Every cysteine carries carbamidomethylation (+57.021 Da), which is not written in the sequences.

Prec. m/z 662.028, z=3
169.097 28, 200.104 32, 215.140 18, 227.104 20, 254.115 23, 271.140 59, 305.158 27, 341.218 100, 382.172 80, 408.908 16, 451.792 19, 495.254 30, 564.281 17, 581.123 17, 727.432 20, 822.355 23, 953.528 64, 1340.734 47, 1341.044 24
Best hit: (pyro)-QAAQLSLPAPAPEATITPPK [probable]
Modifications: cyclisation to pyroglutamate on the N-terminus
Elemental formula: C90H146N22O28
Share of listed intensity explained: 74%
Bond coverage: 6 of 19
Observed mass: 1983.062 Da
Order not fixed by the main ion series: Q1-A3, S6-A11, P12-E13, A14-T17, P18-K20
Peak annotations: 341.218 y3, 382.172 b4, 953.528 y9, 271.140 internal-AAQ, 200.104 internal-AQ, 495.254 b5, 169.097 internal-PA, 254.115 b3, 727.432 y7, 227.104 internal-PE, 215.140 internal-TI, 564.281 b6-H2O

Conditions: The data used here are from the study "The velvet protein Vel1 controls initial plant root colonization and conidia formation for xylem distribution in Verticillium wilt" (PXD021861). Organism of origin: Verticillium dahliae JR2. Proteins were cut into peptides with trypsin. The experiment used Q Exactive HF as its mass spectrometer. Fragment peaks have been charge-reduced to 1+ wherever their charge could be determined.